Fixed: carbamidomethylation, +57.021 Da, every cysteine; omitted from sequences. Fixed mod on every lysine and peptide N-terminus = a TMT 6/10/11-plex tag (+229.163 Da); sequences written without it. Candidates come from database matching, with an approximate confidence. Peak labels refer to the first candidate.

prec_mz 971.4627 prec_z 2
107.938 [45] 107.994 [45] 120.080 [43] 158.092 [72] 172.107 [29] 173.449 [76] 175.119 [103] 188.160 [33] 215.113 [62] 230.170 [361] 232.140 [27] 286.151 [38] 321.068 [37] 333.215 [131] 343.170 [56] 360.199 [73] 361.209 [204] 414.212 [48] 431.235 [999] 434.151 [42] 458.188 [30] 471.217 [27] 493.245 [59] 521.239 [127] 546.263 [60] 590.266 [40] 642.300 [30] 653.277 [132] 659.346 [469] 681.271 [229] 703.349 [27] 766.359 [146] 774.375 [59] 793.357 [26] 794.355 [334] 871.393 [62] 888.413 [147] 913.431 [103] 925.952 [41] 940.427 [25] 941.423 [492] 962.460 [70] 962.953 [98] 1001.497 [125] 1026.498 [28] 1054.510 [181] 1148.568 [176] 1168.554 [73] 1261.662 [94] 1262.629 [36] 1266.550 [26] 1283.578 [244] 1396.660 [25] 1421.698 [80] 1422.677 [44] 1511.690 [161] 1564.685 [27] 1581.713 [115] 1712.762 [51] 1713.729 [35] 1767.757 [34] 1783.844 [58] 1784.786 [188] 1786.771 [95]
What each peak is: 175.12 is y1+ +R | 232.14 is y2+ +G | 360.20 is y4+ +GA | 431.24 is y5+ +A | 546.26 is y6+ +D | 659.35 is y7+ +L | 774.38 is y8+ +D | 888.41 is y9+ +N | 1001.50 is y10+ +I | 1148.57 is y11+ +F | 1261.66 is y12+ +L | 1421.70 is y13+ +C | 1581.71 is y14+ +C | 361.21 is b1+ +M | 521.24 is b2+ +C | 681.27 is b3+ +C | 794.36 is b4+ +L | 941.42 is b5+ +F | 1054.51 is b6+ +I | 1168.55 is b7+ +N | 1283.58 is b8+ +D | 1396.66 is b9+ +L | 1511.69 is b10+ +D | 158.09 is y1-NH3+ | 215.11 is y2-NH3+ | 286.15 is y3-NH3+ | 343.17 is y4-NH3+ | 414.21 is y5-NH3+ | 871.39 is y9-NH3+ | 1266.55 is b8-NH3+ | 333.22 is a1+ | 493.25 is a2+ | 653.28 is a3+ | 766.36 is a4+ | 913.43 is a5+ | 962.46 is prec-H2O++ | 962.95 is prec-NH3++ | 321.07 is int(CC) | 434.15 is int(CCL) | 458.19 is int(NDLD) | 120.08 is immonium F | 230.17 is whole tag
Proposed peptide: MCCLFINDLDAGAGR (almost certain)
Share of listed intensity explained: 86%
Backbone bonds with an ion: 13 of 14
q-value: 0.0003
Measured neutral mass: 1940.911 Da

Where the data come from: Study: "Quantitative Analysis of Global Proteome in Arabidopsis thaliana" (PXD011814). Taxon: Arabidopsis thaliana. Proteins were digested with trypsin. Which instrument and fragmentation? Q Exactive and HCD.